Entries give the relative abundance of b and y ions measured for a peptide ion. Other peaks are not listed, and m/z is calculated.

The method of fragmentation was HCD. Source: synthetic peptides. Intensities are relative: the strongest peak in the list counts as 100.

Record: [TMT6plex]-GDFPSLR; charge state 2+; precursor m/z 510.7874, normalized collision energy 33
175.119 63 <y1+>; 287.192 3 <b1+>; 288.203 3 <y2+>; 375.235 1 <y3+>; 402.219 100 <b2+>
472.288 10 <y4+>; 549.287 38 <b3+>; 619.356 83 <y5+>; 646.340 4 <b4+>; 733.372 32 <b5+>
734.383 16 <y6+>; 846.456 14 <b6+>

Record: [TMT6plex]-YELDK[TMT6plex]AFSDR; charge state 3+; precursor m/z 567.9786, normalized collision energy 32
175.119 87 <y1+>; 290.146 2 <y2+>; 377.178 2 <y3+>; 393.234 7 <b1+>; 476.774 72 <y6++>
522.276 12 <b2+>; 524.246 2 <y4+>; 534.288 5 <y7++>; 554.326 19 <b5++>; 589.845 24 <b6++>
590.830 18 <y8++>; 595.283 2 <y5+>; 635.360 4 <b3+>; 655.351 11 <y9++>; 663.379 20 <b7++>
706.895 8 <b8++>; 750.387 29 <b4+>; 764.408 100 <b9++>

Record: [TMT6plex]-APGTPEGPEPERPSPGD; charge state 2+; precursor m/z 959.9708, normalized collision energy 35
288.119 20 <y3+>; 301.207 100 <b1+>; 375.151 2 <y4+>; 398.260 3 <b2+>; 455.282 8 <b3+>
472.204 6 <y5+>; 556.329 25 <b4+>; 628.305 12 <y6+>; 682.310 8 <y13++>; 724.373 8 <b12++>
732.834 2 <y14++>; 782.425 10 <b6+>; 809.871 9 <y16++>; 816.415 3 <b14++>; 839.446 4 <b7+>
854.400 27 <y8+>; 893.452 2 <b16++>; 983.443 1 <y9+>; 1065.541 8 <b9+>; 1080.496 6 <y10+>
1137.517 21 <y11+>; 1266.560 2 <y12+>; 1291.637 1 <b11+>; 1363.612 16 <y13+>; 1521.682 2 <y15+>
1618.734 20 <y16+>

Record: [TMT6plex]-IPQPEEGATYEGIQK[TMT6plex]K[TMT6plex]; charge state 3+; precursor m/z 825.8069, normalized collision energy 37
343.254 100 <b1+>; 367.270 2 <y2++>; 376.276 42 <y1+>; 431.300 5 <y3++>; 440.307 4 <b2+>
487.842 3 <y4++>; 516.352 21 <y5++>; 568.366 30 <b3+>; 580.874 7 <y6++>; 662.405 12 <y7++>
712.929 10 <y8++>; 733.534 13 <y2+>; 748.448 6 <y9++>; 776.959 15 <y10++>; 794.461 15 <b5+>
841.480 15 <y11++>; 861.592 13 <y3+>; 906.001 9 <y12++>; 923.504 5 <b6+>; 954.528 75 <y13++>
974.676 3 <y4+>; 980.525 3 <b7+>; 1031.698 23 <y5+>; 1050.573 3 <b15++>; 1051.562 4 <b8+>
1067.083 23 <y15++>; 1152.610 5 <b9+>; 1160.740 14 <y6+>; 1323.804 10 <y7+>; 1424.851 8 <y8+>
1552.910 7 <y10+>; 1681.953 3 <y11+>; 1908.048 5 <y13+>

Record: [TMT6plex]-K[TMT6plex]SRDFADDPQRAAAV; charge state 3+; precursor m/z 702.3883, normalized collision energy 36
189.123 2 <y2+>; 415.784 2 <b3++>; 473.298 7 <b4++>; 639.864 25 <b7++>; 697.377 100 <b8++>
712.410 62 <y7+>; 809.933 1 <b10++>; 827.437 6 <y8+>; 1160.569 2 <y11+>

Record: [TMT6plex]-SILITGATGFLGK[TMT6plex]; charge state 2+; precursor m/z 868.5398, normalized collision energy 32
317.202 37 <b1+>; 376.276 19 <y1+>; 430.286 64 <b2+>; 433.297 47 <y2+>; 543.370 100 <b3+>
546.381 24 <y3+>; 656.454 74 <b4+>; 693.450 9 <y4+>; 750.471 26 <y5+>; 757.502 31 <b5+>
814.524 13 <b6+>; 851.519 24 <y6+>; 885.561 16 <b7+>; 922.556 11 <y7+>; 979.577 33 <y8+>
986.608 10 <b8+>; 1043.630 4 <b9+>; 1080.625 50 <y9+>; 1190.698 8 <b10+>; 1193.709 23 <y10+>
1303.782 7 <b11+>; 1306.793 17 <y11+>; 1360.804 2 <b12+>; 1419.877 5 <y12+>

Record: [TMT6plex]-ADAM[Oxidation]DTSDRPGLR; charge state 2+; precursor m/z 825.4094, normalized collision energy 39
175.119 25 <y1+>; 288.203 2 <y2+>; 301.207 24 <b1+>; 345.224 2 <y3+>; 357.206 3 <y6++>
400.722 4 <y7++>; 416.234 96 <b2+>; 442.277 100 <y4+>; 451.246 18 <y8++>; 487.271 21 <b3+>
508.760 2 <y9++>; 598.378 87 <y5+>; 617.796 10 <y11++>; 634.307 3 <b4+>; 681.812 2 <b11++>
713.405 4 <y6+>; 738.354 4 <b12++>; 749.334 13 <b5+>; 800.437 7 <y7+>; 901.485 24 <y8+>
1016.512 3 <y9+>; 1052.440 8 <b8+>

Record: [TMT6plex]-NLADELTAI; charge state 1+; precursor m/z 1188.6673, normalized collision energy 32
344.213 32 <b1+>; 457.297 31 <b2+>; 528.334 28 <b3+>; 643.361 100 <b4+>; 772.404 91 <b5+>
885.488 53 <b6+>; 986.536 44 <b7+>; 1057.573 26 <b8+>

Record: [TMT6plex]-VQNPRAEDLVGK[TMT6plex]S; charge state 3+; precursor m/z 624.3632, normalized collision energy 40
329.239 22 <b1+>; 412.751 13 <b5++>; 448.269 2 <b6++>; 457.297 23 <b2+>; 463.308 8 <y2+>
512.790 12 <b7++>; 520.329 54 <y3+>; 570.304 100 <b8++>; 571.340 47 <b3+>; 619.398 30 <y4+>
626.846 9 <b9++>; 650.875 8 <y10++>; 668.393 2 <b4+>; 676.380 5 <b10++>; 704.891 3 <b11++>
707.896 2 <y11++>; 732.482 38 <y5+>; 771.925 10 <y12++>; 847.509 9 <y6+>; 976.551 5 <y7+>
1047.588 6 <y8+>; 1139.601 8 <b8+>; 1252.685 2 <b9+>; 1351.753 2 <b10+>; 1408.775 2 <b11+>

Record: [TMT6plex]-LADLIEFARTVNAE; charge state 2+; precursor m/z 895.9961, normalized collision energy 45
148.060 4 <y1+>; 219.098 2 <y2+>; 333.140 2 <y3+>; 343.254 45 <b1+>; 414.291 16 <b2+>
454.235 3 <y8++>; 529.318 100 <b3+>; 629.871 2 <b9++>; 642.402 52 <b4+>; 689.358 6 <y6+>
755.486 22 <b5+>; 760.395 4 <y7+>; 884.529 30 <b6+>; 907.463 10 <y8+>; 1031.597 4 <b7+>
1036.506 3 <y9+>; 1102.635 4 <b8+>; 1149.590 3 <y10+>; 1262.674 12 <y11+>; 1377.701 1 <y12+>
1448.738 2 <y13+>

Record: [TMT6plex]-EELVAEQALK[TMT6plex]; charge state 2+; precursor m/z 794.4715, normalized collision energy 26
359.213 19 <b1+>; 376.276 100 <y1+>; 488.255 37 <b2+>; 489.360 30 <y2+>; 560.397 20 <y3+>
601.339 40 <b3+>; 688.456 29 <y4+>; 700.408 75 <b4+>; 817.498 25 <y5+>; 888.535 65 <y6+>
900.488 30 <b6+>; 987.604 28 <y7+>; 1028.546 20 <b7+>; 1099.583 29 <b8+>; 1100.688 29 <y8+>
1212.667 29 <b9+>; 1229.730 24 <y9+>

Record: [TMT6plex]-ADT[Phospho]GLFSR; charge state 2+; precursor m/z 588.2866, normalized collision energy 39
175.119 100 <y1+>; 262.151 22 <y2+>; 301.207 24 <b1+>; 409.219 23 <y3+>; 416.234 69 <b2+>
522.303 9 <y4+>; 579.325 53 <y5+>; 654.270 4 <b4+>; 767.354 8 <b5+>

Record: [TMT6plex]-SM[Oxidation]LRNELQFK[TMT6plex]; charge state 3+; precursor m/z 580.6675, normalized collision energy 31
317.202 20 <b1+>; 367.215 40 <b4++>; 376.276 60 <y1+>; 488.758 60 <b6++>; 523.344 100 <y2+>
577.322 20 <b3+>; 651.403 60 <y3+>; 764.487 60 <y4+>

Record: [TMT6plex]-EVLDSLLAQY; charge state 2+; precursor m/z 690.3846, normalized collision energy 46
182.081 10 <y1+>; 359.213 32 <b1+>; 458.281 36 <b2+>; 571.365 22 <b3+>; 686.392 100 <b4+>
773.424 78 <b5+>; 886.508 15 <b6+>; 999.592 2 <b7+>